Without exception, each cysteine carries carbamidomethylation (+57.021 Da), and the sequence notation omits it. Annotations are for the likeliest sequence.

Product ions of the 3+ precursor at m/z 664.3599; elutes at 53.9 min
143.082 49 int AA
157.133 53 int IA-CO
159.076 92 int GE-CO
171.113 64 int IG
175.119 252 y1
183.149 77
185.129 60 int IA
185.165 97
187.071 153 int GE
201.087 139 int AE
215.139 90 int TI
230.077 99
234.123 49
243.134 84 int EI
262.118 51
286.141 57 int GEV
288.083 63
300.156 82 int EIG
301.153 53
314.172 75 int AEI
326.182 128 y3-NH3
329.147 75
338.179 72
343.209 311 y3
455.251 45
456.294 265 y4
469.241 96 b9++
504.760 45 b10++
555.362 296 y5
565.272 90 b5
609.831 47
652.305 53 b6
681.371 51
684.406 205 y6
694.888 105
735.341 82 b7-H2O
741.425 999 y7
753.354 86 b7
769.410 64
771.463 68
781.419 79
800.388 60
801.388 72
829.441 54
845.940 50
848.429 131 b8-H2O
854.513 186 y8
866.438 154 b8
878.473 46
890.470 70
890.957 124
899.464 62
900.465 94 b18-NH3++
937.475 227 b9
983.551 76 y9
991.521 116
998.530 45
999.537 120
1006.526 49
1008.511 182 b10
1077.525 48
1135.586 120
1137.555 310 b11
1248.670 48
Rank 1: ANEHLSTIAAEIGEVIPAR
Probability: 0.99
PTMs: none
Monoisotopic mass: 1990.0484 Da
Precursor error: +4.8 ppm
Cleavages seen: 13 of 18
Protein's organism: Frankia alni
Neutral mass: 1990.058 Da
Residues whose order the peaks leave open: A1-L5, P17-A18

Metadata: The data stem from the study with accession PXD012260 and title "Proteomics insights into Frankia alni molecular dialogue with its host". The analysed material came from Frankia alni ACN14a. The sample: strain: ACN14a. The protein sample was treated with trypsin for digestion. Spectra were acquired on Q Exactive.